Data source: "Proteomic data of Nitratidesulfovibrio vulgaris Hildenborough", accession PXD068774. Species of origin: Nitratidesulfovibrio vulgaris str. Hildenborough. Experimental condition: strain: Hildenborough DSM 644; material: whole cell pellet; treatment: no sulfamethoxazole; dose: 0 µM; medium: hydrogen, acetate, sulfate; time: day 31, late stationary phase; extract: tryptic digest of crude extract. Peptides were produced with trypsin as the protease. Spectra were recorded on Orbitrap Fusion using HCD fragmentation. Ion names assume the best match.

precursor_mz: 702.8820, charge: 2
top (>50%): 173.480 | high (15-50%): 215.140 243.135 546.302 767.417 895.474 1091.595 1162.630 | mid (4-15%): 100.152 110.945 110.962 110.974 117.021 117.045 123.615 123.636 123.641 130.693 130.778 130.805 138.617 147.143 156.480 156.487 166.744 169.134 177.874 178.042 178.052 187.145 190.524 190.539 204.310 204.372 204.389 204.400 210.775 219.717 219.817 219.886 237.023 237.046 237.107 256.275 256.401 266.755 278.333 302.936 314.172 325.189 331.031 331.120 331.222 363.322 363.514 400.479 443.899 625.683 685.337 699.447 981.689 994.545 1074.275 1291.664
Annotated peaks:
215.140: a(2)+
243.135: b(2)+
314.172: b(3)+
325.189: internal PVQ
546.302: y(9)++
685.337: internal PVQSC[+57.0215]L
767.417: y(6)+
895.474: y(7)+
994.545: y(8)+
1091.595: y(9)+
1162.630: y(10)+
What it could be:
1) IEAPVQSC[+57.0215]LFIK (prob. 99%)
Mods: carbamidomethylation on C8; Mass error: +0.8 ppm; Intensity explained: 35%; Backbone bonds with an ion: 5 of 11; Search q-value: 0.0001; Protein: SUF system FeS cluster assembly SufBD core domain-containing protein (DVU_1021, Q72DA8); Taxon: Nitratidesulfovibrio vulgaris; Neutral mass: 1403.749 Da; Residues whose order the peaks leave open: I1-E2, S7-K12